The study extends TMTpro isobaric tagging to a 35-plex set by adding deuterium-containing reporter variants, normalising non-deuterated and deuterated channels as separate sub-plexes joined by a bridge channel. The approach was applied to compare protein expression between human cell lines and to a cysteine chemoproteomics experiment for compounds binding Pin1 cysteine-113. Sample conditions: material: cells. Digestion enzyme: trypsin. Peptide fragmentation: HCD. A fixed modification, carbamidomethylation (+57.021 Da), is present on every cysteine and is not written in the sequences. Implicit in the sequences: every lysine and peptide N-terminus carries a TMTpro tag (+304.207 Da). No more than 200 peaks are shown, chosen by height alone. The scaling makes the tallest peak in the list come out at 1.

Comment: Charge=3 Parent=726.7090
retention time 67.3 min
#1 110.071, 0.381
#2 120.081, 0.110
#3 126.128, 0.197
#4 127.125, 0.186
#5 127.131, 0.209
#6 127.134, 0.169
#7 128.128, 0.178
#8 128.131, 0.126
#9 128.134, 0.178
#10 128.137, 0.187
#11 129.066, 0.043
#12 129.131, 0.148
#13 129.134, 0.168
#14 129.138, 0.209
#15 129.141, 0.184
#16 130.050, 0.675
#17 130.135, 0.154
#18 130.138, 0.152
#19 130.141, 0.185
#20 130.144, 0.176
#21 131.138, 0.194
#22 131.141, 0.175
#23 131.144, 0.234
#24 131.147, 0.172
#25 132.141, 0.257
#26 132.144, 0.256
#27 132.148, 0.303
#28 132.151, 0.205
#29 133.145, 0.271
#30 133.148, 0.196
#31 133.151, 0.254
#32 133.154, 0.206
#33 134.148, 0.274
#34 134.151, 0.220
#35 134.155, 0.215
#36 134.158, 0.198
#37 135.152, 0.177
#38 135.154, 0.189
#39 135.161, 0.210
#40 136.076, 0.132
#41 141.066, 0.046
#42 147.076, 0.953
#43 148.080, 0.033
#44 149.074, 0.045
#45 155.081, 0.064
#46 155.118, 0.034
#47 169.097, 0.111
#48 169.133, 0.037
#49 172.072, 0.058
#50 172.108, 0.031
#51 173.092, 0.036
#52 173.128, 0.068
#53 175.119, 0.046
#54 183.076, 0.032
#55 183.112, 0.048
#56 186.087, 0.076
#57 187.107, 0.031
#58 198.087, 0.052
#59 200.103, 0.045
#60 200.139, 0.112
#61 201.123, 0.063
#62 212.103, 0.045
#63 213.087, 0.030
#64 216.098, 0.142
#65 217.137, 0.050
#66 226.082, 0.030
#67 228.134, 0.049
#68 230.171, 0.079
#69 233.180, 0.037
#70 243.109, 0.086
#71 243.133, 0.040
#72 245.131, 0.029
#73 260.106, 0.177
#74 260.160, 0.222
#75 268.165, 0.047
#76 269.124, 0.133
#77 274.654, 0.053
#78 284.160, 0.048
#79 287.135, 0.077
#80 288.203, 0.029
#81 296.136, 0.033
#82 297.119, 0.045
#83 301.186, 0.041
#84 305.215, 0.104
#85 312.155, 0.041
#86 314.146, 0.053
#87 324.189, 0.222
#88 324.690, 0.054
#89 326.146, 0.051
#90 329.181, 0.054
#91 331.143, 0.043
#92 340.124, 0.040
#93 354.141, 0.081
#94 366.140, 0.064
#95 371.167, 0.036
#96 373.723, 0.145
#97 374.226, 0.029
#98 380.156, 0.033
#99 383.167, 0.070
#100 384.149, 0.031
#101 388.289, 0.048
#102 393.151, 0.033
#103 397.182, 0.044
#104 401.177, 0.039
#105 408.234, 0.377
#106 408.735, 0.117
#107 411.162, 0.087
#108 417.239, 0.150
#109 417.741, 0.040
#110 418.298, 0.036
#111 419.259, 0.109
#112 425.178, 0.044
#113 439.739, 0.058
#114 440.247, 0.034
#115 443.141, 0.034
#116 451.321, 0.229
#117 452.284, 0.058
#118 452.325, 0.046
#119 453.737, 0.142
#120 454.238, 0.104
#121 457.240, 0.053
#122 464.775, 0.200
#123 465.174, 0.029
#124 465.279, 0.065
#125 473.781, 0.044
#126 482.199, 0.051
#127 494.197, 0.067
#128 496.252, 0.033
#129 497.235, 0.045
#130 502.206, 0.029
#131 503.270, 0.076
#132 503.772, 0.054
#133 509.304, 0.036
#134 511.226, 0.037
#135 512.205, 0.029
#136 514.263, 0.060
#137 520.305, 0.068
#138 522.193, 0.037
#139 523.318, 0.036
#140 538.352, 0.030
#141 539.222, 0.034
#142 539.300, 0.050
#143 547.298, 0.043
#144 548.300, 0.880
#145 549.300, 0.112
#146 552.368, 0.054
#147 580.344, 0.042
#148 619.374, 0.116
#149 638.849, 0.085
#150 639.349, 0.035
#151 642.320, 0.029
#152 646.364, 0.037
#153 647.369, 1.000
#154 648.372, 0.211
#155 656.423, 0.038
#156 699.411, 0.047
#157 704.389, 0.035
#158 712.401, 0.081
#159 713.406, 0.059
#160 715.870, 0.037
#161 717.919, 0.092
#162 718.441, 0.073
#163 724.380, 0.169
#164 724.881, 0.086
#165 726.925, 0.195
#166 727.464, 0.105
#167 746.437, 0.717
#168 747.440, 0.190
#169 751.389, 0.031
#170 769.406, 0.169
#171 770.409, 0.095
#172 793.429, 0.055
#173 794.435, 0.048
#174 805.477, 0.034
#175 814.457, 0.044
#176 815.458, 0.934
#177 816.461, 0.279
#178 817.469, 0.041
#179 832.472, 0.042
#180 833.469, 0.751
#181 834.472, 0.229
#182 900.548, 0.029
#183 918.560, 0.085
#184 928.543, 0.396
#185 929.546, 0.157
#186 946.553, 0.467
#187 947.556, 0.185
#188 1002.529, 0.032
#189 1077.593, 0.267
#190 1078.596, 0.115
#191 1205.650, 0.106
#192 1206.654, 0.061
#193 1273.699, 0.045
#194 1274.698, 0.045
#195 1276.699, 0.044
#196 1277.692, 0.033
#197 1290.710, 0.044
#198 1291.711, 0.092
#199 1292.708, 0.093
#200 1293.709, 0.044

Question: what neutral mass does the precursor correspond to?
2177.105 Da, found by subtracting 1.00728 from the m/z and multiplying the difference by 3.

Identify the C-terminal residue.
That is glutamine (Q).

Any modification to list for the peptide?
Negative.

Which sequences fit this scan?
NEVVSLMQANGAGGATNLQ
Match confidence: 0.99

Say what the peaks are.
| m/z | ion |
|---|---|
| 126.128 | tag reporter |
| 127.125 | tag reporter |
| 127.131 | tag reporter |
| 127.134 | tag reporter |
| 128.128 | tag reporter |
| 128.131 | tag reporter |
| 128.134 | tag reporter |
| 128.137 | tag reporter |
| 129.066 | y1-H2O+ |
| 129.131 | tag reporter |
| 129.134 | tag reporter |
| 129.138 | tag reporter |
| 129.141 | tag reporter |
| 130.135 | tag reporter |
| 130.138 | tag reporter |
| 130.141 | tag reporter |
| 130.144 | tag reporter |
| 131.138 | tag reporter |
| 131.141 | tag reporter |
| 131.144 | tag reporter |
| 131.147 | tag reporter |
| 132.141 | tag reporter |
| 132.144 | tag reporter |
| 132.148 | tag reporter |
| 132.151 | tag reporter |
| 133.145 | tag reporter |
| 133.148 | tag reporter |
| 133.151 | tag reporter |
| 133.154 | tag reporter |
| 134.148 | tag reporter |
| 134.151 | tag reporter |
| 134.155 | tag reporter |
| 134.158 | tag reporter |
| 135.152 | tag reporter |
| 135.154 | tag reporter |
| 135.161 | tag reporter |
| 147.076 | y1+ |
| 148.080 | y1+ isotope |
| 155.081 | internal AT-H2O |
| 169.097 | internal VS-H2O |
| 172.072 | internal NG |
| 172.108 | internal QA-CO |
| 173.092 | internal AT |
| 173.128 | internal SL-CO |
| 183.112 | internal SL-H2O |
| 186.087 | internal AN |
| 187.107 | internal VS |
| 198.087 | internal TN-H2O |
| 200.103 | internal QA |
| 200.139 | internal NL-CO |
| 201.123 | internal SL |
| 216.098 | internal TN |
| 217.137 | internal LM-CO |
| 228.134 | internal NL |
| 243.109 | internal ANG |
| 243.133 | y2-NH3+ |
| 245.131 | internal LM |
| 260.106 | internal MQ |
| 260.160 | y2+ |
| 269.124 | internal ATN-H2O |
| 287.135 | internal ATN |
| 305.215 | intact tag |
| 314.146 | internal QAN |
| 329.181 | internal TNL |
| 331.143 | internal MQA |
| 371.167 | internal QANG |
| 419.259 | b1+ |
| 457.240 | y4-H2O+ |
| 520.305 | a2+ |
| 548.300 | b2+ |
| 549.300 | b2+ isotope |
| 619.374 | a3+ |
| 642.320 | y7-H2O+ |
| 647.369 | b3+ |
| 648.372 | b3+ isotope |
| 718.441 | a4+ |
| 746.437 | b4+ |
| 747.440 | b4+ isotope |
| 805.477 | a5+ |
| 815.458 | b5-H2O+ |
| 816.461 | b5-H2O+ isotope |
| 817.469 | b5-H2O+ 2nd isotope |
| 833.469 | b5+ |
| 834.472 | b5+ isotope |
| 918.560 | a6+ |
| 928.543 | b6-H2O+ |
| 929.546 | b6-H2O+ isotope |
| 946.553 | b6+ |
| 947.556 | b6+ isotope |
| 1077.593 | b7+ |
| 1078.596 | b7+ isotope |
| 1205.650 | b8+ |
| 1206.654 | b8+ isotope |
| 1276.699 | b9+ |
| 1277.692 | b9+ isotope |